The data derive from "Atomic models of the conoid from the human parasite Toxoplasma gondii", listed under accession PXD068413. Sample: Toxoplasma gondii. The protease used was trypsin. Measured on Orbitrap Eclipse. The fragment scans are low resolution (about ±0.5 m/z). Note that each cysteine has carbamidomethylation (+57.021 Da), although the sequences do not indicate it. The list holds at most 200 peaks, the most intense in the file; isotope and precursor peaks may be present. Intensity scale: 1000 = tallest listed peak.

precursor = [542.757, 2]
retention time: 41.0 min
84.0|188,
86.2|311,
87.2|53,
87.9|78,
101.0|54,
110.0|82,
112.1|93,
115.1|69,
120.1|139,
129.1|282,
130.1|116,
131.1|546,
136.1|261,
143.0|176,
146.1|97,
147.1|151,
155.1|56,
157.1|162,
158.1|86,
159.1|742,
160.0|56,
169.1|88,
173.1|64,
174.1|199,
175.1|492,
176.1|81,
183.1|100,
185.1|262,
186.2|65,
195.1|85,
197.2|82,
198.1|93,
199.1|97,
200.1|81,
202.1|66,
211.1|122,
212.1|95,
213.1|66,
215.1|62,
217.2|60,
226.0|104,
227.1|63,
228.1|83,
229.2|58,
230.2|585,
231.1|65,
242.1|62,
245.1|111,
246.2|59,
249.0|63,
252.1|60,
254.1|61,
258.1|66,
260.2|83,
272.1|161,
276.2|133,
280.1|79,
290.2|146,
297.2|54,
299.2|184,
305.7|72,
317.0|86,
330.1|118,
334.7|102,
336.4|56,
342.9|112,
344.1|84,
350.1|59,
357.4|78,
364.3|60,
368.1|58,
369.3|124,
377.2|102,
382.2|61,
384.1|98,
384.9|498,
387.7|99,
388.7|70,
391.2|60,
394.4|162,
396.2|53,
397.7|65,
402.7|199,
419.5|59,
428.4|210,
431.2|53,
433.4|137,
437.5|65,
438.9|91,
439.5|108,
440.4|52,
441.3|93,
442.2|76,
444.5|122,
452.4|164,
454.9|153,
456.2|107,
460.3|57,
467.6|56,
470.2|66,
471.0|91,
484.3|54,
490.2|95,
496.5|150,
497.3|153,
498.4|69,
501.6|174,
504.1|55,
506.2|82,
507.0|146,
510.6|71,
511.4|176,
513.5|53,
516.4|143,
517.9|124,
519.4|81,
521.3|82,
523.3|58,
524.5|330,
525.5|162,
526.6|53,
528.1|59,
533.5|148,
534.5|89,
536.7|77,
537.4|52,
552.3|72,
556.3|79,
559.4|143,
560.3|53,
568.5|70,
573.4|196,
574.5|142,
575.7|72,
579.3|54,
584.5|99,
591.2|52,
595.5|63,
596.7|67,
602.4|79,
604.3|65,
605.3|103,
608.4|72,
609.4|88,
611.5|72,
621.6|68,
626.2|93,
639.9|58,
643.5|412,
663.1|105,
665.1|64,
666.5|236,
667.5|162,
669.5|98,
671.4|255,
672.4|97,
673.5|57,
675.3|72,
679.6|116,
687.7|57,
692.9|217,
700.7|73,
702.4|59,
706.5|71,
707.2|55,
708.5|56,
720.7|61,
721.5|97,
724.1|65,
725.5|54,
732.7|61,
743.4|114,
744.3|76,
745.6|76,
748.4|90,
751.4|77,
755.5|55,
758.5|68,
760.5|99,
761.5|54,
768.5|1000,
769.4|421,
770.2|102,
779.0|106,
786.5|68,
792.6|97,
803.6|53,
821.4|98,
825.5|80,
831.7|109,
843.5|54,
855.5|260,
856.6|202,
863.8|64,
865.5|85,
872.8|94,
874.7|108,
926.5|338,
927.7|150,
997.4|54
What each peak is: y1 at 175.1, y2 at 290.2, y3 at 377.2, y4 at 524.5, y5 at 671.4, y6 at 768.5, y6(2+) at 384.9, y7 at 855.5, y8 at 926.5, b2 at 159.1, b3 at 230.2, b7 at 708.5, y6-NH3 at 751.4, b4-H2O at 299.2, b5-H2O at 396.2, a2 at 131.1, imm(F) at 120.1, y5 13C at 672.4, y6 13C at 769.4
Best candidate: SAASPFFSDR
Certainty: secure, 99%
Other possibilities: -
Molecular formula: C48H69N13O16
Explained intensity: 26%
Cleavages seen: 8 of 9
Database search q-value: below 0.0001
Protein: RNA recognition motif-containing protein (TGME49_291330, A0A125YM76)
Location: 83-92
Organism: Toxoplasma gondii
Measured neutral mass: 1083.499 Da